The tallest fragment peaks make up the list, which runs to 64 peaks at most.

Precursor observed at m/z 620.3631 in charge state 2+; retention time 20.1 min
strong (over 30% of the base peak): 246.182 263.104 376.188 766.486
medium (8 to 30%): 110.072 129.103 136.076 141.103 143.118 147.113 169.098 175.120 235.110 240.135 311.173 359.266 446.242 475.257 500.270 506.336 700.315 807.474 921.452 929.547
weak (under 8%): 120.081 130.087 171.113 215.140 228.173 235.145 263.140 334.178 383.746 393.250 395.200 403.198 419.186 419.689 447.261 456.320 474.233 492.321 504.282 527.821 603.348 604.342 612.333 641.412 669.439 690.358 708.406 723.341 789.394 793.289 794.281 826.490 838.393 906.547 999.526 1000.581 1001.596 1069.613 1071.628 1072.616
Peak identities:
- y1, 147.113
- y7, 766.486
- y7++, 383.746
- y8, 929.547
- y9, 1000.581
- y10, 1071.628
- b2, 169.098
- b3, 240.135
- b4, 311.173
- b5, 474.233
- y1-H2O, 129.103
- y1-NH3, 130.087
- a2, 141.103
- a5, 446.242
- internal PPVV, 393.250
- internal PAAY, 403.198
- internal PPVVV, 492.321
- imm. Y, 136.076
Top hit: APAAYPPVVVQK [98%]
PTMs: none; Elemental formula: C59H94N14O15; Precursor mass error: +7.5 ppm; Bond coverage: 5 of 11; From protein: Uncharacterized protein (DVU_1219, Q72CR4); Residues: 609-620; Order taken from the database: A1-P2, P6-Q11
Likely co-fragmented peptide: AVYVVDHPLVK, charge 2, m/z 620.36; its peaks: b2 171.113, y2 246.182, b3 334.178, y3 359.266, y4 456.320, y6 708.406, y7 807.474, y8 906.547, y9 1069.613

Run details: The study's record names Nitratidesulfovibrio vulgaris str. Hildenborough and Methanococcus maripaludis S2. Sample conditions: material: whole cells; medium: CCMA medium, anaerobic, 37 °C; time: stationary phase. The proteins were cleaved with trypsin. Precursors were fragmented using HCD; instrument: Orbitrap Exploris 480.